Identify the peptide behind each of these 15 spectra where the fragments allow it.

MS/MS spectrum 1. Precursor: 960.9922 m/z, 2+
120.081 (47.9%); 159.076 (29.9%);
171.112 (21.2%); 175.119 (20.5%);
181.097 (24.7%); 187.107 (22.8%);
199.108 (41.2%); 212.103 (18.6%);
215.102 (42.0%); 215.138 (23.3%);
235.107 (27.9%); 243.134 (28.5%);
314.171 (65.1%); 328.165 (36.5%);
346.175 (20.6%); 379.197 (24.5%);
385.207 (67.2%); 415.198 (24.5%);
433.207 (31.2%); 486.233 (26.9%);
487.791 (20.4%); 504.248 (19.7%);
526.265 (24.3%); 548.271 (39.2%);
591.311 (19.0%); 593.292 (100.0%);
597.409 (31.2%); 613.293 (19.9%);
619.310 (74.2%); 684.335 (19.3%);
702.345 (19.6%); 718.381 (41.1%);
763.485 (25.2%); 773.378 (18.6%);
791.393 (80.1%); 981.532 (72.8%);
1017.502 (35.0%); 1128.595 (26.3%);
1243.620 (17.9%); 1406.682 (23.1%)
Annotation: 120.081 -> imm F, 159.076 -> internal-SA, 171.112 -> internal-VA, 181.097 -> internal-PT-H2O, 187.107 -> a2, 199.108 -> internal-PT, 215.102 -> b2, 235.107 -> internal-AY, 314.171 -> b3, 328.165 -> internal-PTF-H2O, 346.175 -> internal-PTF, 385.207 -> b4, 433.207 -> internal-PTFS, 504.248 -> internal-PTFSA, 548.271 -> b5, 591.311 -> a6, 593.292 -> y6, 619.310 -> b6, 718.381 -> b7, 773.378 -> y8-H2O, 791.393 -> y8, 1017.502 -> b10
Candidates:
1. DVVAYAVQNGIPTPTFSAA | 0.99
Residues whose order the peaks leave open: D1-V2, Q8-G10, P12-T13, P14-A19

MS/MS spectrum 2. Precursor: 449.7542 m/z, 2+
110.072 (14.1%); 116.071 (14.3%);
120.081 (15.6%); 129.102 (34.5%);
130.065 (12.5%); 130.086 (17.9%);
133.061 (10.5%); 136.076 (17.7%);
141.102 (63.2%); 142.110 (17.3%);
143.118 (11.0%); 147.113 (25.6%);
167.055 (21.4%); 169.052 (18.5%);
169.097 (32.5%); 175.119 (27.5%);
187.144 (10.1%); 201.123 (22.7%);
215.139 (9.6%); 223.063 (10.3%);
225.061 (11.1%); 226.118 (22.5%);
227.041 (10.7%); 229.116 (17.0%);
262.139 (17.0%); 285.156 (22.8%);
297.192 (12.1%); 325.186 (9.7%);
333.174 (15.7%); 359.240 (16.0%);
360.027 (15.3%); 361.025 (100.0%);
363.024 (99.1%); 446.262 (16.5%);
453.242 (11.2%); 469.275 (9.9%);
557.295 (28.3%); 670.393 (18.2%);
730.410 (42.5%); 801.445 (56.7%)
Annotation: 129.102 -> y1-H2O, 130.086 -> y1-NH3, 141.102 -> a2, 147.113 -> y1, 169.097 -> b2, 226.118 -> b3, 262.139 -> y2, 285.156 -> internal-GVQ, 297.192 -> a4, 325.186 -> b4, 333.174 -> y3, 446.262 -> y4, 453.242 -> b5, 557.295 -> y5-NH3, 730.410 -> y7, 801.445 -> y8
Candidates:
1. PAGVQLADK | 0.99
Residues whose order the peaks leave open: none

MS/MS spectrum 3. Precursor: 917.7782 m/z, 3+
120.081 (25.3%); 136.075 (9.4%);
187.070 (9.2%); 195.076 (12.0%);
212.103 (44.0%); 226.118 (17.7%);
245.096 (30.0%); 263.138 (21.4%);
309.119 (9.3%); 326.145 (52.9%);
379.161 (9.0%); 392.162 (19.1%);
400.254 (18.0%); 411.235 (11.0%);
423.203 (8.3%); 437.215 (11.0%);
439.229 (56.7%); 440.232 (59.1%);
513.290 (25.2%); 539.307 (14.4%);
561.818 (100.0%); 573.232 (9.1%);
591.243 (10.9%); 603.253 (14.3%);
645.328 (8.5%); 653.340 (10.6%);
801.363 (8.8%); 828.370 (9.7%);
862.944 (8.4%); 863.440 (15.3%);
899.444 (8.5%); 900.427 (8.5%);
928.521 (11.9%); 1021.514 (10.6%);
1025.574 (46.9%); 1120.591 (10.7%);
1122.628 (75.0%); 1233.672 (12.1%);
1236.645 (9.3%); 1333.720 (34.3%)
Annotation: 120.081 -> imm F, 187.070 -> b2, 212.103 -> internal-PN, 226.118 -> internal-PQ, 245.096 -> internal-PM[Oxidation], 263.138 -> y2, 392.162 -> internal-PM[Oxidation]F, 437.215 -> internal-PNPQ, 513.290 -> y9^2+, 561.818 -> y10^2+, 573.232 -> b6-H2O, 591.243 -> b6, 603.253 -> internal-PM[Oxidation]FPN, 645.328 -> y5, 862.944 -> y15^2+, 863.440 -> y15^2+ iso1, 928.521 -> y8, 1025.574 -> y9, 1122.628 -> y10, 1333.720 -> y12
Candidates:
1. GEGFAEPNPQPM[Oxidation]FPNPPGLLRPEPF | 0.85
2. something else | 0.15
Residues whose order the peaks leave open: G1-E2, G3-E6, P7-Q10, P11-F13, P14-N15, G18-L20, R21-E23, P24-F25

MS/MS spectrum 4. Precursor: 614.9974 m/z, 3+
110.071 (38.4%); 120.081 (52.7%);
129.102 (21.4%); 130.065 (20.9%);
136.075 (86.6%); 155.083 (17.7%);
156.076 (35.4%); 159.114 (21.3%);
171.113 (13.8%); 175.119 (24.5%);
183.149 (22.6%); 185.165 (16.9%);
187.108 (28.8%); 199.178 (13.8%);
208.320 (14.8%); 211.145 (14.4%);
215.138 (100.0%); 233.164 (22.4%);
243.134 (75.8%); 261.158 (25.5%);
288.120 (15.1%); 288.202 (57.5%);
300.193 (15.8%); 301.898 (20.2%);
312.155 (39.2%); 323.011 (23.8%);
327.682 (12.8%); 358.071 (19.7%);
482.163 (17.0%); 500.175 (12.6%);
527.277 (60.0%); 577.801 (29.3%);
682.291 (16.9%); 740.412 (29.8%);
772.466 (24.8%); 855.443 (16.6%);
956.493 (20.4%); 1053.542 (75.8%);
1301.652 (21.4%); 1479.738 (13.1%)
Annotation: 110.071 -> imm H, 120.081 -> imm F, 159.114 -> internal-SV-CO, 175.119 -> y1, 187.108 -> internal-SV, 215.138 -> a2, 233.164 -> internal-IF-CO, 243.134 -> b2, 261.158 -> internal-IF, 288.202 -> y2, 300.193 -> internal-SVI, 312.155 -> b3-H2O, 527.277 -> y8^2+, 577.801 -> y9^2+, 740.412 -> y5, 855.443 -> y6, 956.493 -> y7, 1053.542 -> y8, 1301.652 -> y10
Candidates:
1. LESVIFTPTDW[Oxidation]HLLR | 0.70
2. LESVIFTPTDWH[Oxidation]LLR | 0.05
3. something else | 0.25
The doubt is over which residue is modified.

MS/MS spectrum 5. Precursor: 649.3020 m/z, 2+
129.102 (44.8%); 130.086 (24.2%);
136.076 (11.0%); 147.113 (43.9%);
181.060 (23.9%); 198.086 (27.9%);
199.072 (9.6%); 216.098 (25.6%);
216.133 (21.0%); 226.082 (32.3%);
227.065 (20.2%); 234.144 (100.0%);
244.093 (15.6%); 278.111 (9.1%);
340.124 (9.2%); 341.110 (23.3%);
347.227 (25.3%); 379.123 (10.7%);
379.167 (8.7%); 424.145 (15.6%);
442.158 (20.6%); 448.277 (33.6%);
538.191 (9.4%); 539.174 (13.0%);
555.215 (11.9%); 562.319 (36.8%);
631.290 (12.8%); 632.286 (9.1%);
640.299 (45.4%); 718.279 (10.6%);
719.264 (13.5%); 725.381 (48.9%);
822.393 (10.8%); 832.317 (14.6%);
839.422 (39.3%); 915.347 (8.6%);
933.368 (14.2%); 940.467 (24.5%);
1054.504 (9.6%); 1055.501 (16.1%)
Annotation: 129.102 -> y1-H2O, 130.086 -> y1-NH3, 136.076 -> imm Y, 147.113 -> y1, 216.098 -> a2, 216.133 -> y2-H2O, 226.082 -> b2-H2O, 227.065 -> b2-NH3, 234.144 -> y2, 244.093 -> b2, 278.111 -> internal-NY, 340.124 -> b3-H2O, 341.110 -> b3-NH3, 347.227 -> y3, 442.158 -> b4-NH3, 448.277 -> y4, 555.215 -> b5-H2O, 562.319 -> y5, 640.299 -> prec-H2O^2+, 718.279 -> b6-H2O, 719.264 -> b6-NH3, 725.381 -> y6, 822.393 -> y7-NH3, 832.317 -> b7-H2O, 839.422 -> y7, 933.368 -> b8-H2O, 940.467 -> y8, 1054.504 -> y9
Candidates:
1. QN[Deamidated]NTNYNTLSK | 0.90
2. Q[Deamidated]NNTNYNTLSK | 0.05
The doubt is over which residue is modified.
Residues whose order the peaks leave open: Q1-N2

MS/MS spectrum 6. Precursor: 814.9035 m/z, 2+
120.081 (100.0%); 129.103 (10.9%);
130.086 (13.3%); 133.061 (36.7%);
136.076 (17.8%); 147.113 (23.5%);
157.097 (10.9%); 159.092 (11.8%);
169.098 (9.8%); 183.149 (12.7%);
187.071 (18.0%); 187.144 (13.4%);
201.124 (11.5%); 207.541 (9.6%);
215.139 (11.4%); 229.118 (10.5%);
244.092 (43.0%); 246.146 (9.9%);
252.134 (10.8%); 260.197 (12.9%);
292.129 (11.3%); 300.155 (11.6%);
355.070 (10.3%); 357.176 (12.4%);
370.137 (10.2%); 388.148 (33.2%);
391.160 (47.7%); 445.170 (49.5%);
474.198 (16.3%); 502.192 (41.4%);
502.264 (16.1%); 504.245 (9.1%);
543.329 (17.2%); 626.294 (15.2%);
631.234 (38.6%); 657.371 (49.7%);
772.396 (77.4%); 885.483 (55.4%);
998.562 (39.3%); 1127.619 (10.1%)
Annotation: 120.081 -> imm F, 129.103 -> y1-H2O, 130.086 -> y1-NH3, 147.113 -> y1, 159.092 -> imm W, 187.071 -> internal-GE, 201.124 -> internal-ID-CO, 229.118 -> internal-ID, 244.092 -> internal-GGE, 260.197 -> y2, 300.155 -> internal-GEL, 357.176 -> internal-GGEL, 370.137 -> b3-H2O, 388.148 -> b3, 391.160 -> internal-FGGE, 445.170 -> b4, 474.198 -> a5, 502.192 -> b5, 543.329 -> y4, 631.234 -> b6, 657.371 -> y6, 772.396 -> y7, 885.483 -> y8, 998.562 -> y9, 1127.619 -> y10
Candidates:
1. EE[Dehydrated]FGGELIDGGPWLK | 0.30
2. E[Dehydrated]EFGGELIDGGPWLK | 0.30
3. EEFGGE[Dehydrated]LIDGGPWLK | 0.25
The doubt is over which residue is modified.

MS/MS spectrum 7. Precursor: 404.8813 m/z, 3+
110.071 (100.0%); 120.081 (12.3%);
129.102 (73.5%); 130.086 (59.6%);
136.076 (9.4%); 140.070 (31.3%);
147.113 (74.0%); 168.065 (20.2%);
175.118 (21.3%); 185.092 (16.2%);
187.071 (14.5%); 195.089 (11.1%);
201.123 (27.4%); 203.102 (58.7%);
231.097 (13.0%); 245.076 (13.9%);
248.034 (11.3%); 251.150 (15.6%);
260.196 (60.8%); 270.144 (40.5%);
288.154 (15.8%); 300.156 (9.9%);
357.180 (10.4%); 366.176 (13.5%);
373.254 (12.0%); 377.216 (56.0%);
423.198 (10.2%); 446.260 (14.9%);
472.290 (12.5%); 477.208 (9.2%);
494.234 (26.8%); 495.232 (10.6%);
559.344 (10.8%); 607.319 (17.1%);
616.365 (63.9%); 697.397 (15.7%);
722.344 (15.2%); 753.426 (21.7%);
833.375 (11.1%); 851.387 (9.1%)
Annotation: 110.071 -> imm H, 129.102 -> y1-H2O, 130.086 -> y1-NH3, 147.113 -> y1, 187.071 -> internal-GE, 195.089 -> internal-HG, 203.102 -> a2, 231.097 -> b2, 245.076 -> internal-ED, 251.150 -> internal-IH, 260.196 -> y2, 300.156 -> internal-LGE, 366.176 -> internal-DIH, 377.216 -> y7^2+, 423.198 -> internal-DIHG, 446.260 -> y4, 559.344 -> y5, 616.365 -> y6, 753.426 -> y7
Candidates:
1. TEDIHGLGELK isolated at M+1 | 0.99
Residues whose order the peaks leave open: T1-E2, D3-I4, G8-E9

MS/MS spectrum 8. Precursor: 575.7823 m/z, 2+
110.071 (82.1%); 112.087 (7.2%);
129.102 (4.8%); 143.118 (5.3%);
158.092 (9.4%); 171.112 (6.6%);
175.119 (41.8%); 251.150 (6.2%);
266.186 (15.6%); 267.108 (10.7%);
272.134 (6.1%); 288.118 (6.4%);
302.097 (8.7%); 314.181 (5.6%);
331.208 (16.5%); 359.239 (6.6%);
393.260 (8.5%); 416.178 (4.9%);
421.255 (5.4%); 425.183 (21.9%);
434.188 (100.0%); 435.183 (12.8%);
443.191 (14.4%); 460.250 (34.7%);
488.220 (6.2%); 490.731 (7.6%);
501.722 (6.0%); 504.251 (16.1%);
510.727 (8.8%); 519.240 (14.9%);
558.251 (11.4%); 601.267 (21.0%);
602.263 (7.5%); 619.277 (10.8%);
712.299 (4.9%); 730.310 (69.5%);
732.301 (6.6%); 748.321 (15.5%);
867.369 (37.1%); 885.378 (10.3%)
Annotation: no ion series assigned
Candidates: unknown

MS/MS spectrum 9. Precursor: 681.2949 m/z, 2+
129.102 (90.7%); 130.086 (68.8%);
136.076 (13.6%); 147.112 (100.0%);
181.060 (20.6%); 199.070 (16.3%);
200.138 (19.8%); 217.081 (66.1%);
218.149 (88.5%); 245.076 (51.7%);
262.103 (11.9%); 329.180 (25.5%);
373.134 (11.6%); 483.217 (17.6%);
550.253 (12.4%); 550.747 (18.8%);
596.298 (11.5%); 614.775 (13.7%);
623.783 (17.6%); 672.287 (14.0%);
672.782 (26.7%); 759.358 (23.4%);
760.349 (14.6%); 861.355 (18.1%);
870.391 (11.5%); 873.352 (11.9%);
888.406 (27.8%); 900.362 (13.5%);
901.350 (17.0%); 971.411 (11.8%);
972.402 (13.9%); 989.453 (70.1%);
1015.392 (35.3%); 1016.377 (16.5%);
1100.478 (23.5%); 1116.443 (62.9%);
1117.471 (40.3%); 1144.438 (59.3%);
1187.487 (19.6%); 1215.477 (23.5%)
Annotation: no ion series assigned
Candidates: no reliable match

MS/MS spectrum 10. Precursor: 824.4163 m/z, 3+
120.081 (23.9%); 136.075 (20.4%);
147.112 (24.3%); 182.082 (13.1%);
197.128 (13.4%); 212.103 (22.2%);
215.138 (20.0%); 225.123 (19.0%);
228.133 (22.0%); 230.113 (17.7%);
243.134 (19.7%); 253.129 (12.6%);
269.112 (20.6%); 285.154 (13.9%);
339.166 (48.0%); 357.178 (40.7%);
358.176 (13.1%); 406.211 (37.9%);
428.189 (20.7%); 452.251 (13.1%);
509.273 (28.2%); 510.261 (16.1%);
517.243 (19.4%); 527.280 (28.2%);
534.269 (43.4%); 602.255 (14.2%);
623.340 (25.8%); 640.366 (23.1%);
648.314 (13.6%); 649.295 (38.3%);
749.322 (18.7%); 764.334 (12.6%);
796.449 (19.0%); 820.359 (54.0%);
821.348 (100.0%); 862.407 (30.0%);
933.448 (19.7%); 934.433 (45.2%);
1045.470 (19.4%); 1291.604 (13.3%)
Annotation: 147.112 -> y1, 212.103 -> internal-TQ-H2O, 215.138 -> a2, 225.123 -> b2-H2O, 228.133 -> internal-LN, 230.113 -> internal-TQ, 243.134 -> b2, 285.154 -> internal-NLG, 339.166 -> b3-H2O, 357.178 -> b3, 406.211 -> y3, 452.251 -> b4-H2O, 509.273 -> b5-H2O, 510.261 -> b5-NH3, 517.243 -> y4-NH3, 527.280 -> b5, 534.269 -> y4, 623.340 -> b6-NH3, 640.366 -> b6, 649.295 -> y5, 764.334 -> y6, 821.348 -> y7, 934.433 -> y8, 1045.470 -> y9-NH3, 1291.604 -> y11
Candidates:
1. ELNLGILGGQNATQQIGDN[Deamidated]QC[Carbamidomethyl]VK | 0.90
Residues whose order the peaks leave open: E1-L2, L4-G5, L7-A12, T13-Q15, C21-V22

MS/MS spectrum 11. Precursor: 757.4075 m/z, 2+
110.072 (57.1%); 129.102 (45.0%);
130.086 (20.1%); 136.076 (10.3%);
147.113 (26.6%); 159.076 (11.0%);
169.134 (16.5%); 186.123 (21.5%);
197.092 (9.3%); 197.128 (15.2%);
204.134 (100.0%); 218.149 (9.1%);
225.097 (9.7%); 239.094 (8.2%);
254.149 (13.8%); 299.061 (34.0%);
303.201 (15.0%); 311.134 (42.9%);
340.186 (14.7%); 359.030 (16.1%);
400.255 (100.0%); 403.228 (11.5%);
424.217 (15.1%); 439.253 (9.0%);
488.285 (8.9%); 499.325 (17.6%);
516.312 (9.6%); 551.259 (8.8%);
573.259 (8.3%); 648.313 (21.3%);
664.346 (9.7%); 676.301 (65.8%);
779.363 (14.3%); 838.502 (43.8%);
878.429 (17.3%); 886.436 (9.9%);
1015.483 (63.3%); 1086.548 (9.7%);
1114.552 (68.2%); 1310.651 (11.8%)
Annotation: 110.072 -> imm H, 129.102 -> y1-H2O, 130.086 -> y1-NH3, 147.113 -> y1, 169.134 -> internal-VP-CO, 186.123 -> y2-H2O, 197.092 -> b2, 197.128 -> internal-VP, 204.134 -> y2, 254.149 -> internal-PVG, 303.201 -> y3, 311.134 -> b3, 340.186 -> internal-PIE, 400.255 -> y4, 424.217 -> b4, 439.253 -> internal-PIEV, 488.285 -> y9^2+, 499.325 -> y5, 648.313 -> a6, 676.301 -> b6, 838.502 -> y8, 886.436 -> b8, 1015.483 -> b9, 1114.552 -> b10, 1310.651 -> b12
Candidates:
1. VN[Ammonia-loss]NLDHPIEVPVGK | 0.55
2. VNN[Ammonia-loss]LDHPIEVPVGK | 0.20
3. something else | 0.25
The doubt is over which residue is modified.

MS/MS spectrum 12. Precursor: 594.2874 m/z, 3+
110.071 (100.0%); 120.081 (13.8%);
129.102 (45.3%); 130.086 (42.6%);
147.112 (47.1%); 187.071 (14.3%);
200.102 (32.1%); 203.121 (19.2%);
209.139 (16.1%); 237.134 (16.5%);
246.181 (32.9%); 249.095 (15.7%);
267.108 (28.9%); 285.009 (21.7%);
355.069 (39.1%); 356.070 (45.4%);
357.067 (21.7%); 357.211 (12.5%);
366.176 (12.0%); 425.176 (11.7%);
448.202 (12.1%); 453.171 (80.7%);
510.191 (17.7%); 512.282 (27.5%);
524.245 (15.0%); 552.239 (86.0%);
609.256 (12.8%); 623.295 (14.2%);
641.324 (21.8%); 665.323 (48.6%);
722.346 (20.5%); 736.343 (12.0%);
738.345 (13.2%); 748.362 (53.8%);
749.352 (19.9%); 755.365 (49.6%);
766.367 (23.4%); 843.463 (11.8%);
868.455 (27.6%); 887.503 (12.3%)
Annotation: 110.071 -> imm H, 129.102 -> y1-H2O, 130.086 -> y1-NH3, 147.112 -> y1, 187.071 -> b2, 209.139 -> internal-HV-CO, 237.134 -> internal-HV, 246.181 -> y2, 267.108 -> internal-EH, 357.211 -> y3-H2O, 366.176 -> internal-EHV, 425.176 -> a4, 448.202 -> b8-H2O^2+, 453.171 -> b4, 510.191 -> internal-NEHE, 512.282 -> y4, 524.245 -> a5, 552.239 -> b5, 641.324 -> y5, 665.323 -> b6, 738.345 -> y6-NH3, 748.362 -> b7-H2O, 755.365 -> y6, 766.367 -> b7, 868.455 -> y7
Candidates:
1. [Formyl]-SAEHVLTM[Oxidation]LNEHEVK | 0.80
2. S[Formyl]AEHVLTM[Oxidation]LNEHEVK | 0.05
The doubt is over which residue is modified.

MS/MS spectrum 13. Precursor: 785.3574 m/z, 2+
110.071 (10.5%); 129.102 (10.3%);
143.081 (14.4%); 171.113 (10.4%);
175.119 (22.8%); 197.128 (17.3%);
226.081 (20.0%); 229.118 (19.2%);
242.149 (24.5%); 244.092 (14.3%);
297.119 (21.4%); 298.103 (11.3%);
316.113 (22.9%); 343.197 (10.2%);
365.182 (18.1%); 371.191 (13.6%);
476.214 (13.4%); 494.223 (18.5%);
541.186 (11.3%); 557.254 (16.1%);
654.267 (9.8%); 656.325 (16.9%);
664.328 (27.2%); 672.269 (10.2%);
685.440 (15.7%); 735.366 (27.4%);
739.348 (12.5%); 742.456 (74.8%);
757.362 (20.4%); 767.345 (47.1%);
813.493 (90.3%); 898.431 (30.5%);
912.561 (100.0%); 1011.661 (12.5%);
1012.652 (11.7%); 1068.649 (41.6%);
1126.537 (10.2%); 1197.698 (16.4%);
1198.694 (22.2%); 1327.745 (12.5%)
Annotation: 129.102 -> y1-H2O, 226.081 -> b2-H2O, 242.149 -> internal-AGI, 244.092 -> b2, 297.119 -> b3-H2O, 298.103 -> b3-NH3, 316.113 -> internal-AED, 365.182 -> y2, 371.191 -> internal-AGIE, 476.214 -> y3-H2O, 494.223 -> y3, 541.186 -> b5-H2O, 654.267 -> b6-H2O, 664.328 -> y5, 735.366 -> y6, 898.431 -> y7, 1126.537 -> y9
Candidates:
1. ENAEDIYAGIEW[Dioxidation]K | 0.90
Residues whose order the peaks leave open: E1-N2, A3-E4, D5-I6, G9-I10, W12-K13

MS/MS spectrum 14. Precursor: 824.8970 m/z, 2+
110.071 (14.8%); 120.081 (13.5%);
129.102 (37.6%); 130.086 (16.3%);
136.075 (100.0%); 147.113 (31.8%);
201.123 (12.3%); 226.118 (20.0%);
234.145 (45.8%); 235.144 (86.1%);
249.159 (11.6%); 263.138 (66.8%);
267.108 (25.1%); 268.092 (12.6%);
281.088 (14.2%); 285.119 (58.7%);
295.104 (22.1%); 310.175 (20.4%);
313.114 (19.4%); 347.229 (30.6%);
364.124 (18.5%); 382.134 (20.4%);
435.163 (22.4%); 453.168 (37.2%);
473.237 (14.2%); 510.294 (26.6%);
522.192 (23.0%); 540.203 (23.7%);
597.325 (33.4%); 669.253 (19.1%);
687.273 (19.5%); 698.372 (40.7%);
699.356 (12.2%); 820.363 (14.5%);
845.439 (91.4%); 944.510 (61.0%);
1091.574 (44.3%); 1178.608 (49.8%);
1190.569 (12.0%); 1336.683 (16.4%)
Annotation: 120.081 -> imm F, 129.102 -> y1-H2O, 130.086 -> y1-NH3, 136.075 -> imm Y, 147.113 -> y1, 201.123 -> internal-LS, 234.145 -> y2, 285.119 -> a4, 295.104 -> b4-H2O, 313.114 -> b4, 347.229 -> y3, 453.168 -> b6-H2O, 510.294 -> y4, 540.203 -> b7-H2O, 597.325 -> y5, 687.273 -> b8-H2O, 698.372 -> y6, 845.439 -> y7, 944.510 -> y8, 1091.574 -> y9, 1178.608 -> y10, 1336.683 -> y12
Candidates:
1. AD[Dehydrated]GSGTSFVFTSYLSK | 0.65
2. ADGS[Dehydrated]GTSFVFTSYLSK | 0.25
3. something else | 0.10
The doubt is over which residue is modified.

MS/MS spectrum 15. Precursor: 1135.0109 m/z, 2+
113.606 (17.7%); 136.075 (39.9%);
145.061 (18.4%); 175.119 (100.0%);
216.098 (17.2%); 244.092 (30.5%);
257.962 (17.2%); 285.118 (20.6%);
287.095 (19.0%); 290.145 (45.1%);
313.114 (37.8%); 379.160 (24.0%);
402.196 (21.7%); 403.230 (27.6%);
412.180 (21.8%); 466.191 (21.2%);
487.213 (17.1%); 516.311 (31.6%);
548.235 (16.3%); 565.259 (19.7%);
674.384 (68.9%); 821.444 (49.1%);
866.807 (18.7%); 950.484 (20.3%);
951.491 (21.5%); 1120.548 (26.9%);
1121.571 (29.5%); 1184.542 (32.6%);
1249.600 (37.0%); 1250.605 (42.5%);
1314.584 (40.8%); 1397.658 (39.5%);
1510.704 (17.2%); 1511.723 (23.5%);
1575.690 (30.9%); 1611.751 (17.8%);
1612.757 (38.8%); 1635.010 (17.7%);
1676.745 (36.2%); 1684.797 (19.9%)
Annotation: 136.075 -> imm Y, 175.119 -> y1, 290.145 -> y2, 403.230 -> y3, 412.180 -> b5-NH3, 516.311 -> y4, 674.384 -> y6, 821.444 -> y7, 950.484 -> y8, 951.491 -> y8 iso1, 1184.542 -> y10, 1249.600 -> y11-CH4SO, 1250.605 -> y11-CH4SO iso1, 1575.690 -> y13, 1676.745 -> y14
Candidates:
1. VSNGAYTN[Deamidated]FESM[Oxidation]EFGTLIDR isolated at M+1 | 0.85
2. something else | 0.15
Residues whose order the peaks leave open: V1-Y6, N8-E10, S11-M12, G15-T16

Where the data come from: Proteolysis was carried out with trypsin. Acquisition: HCD on Q Exactive.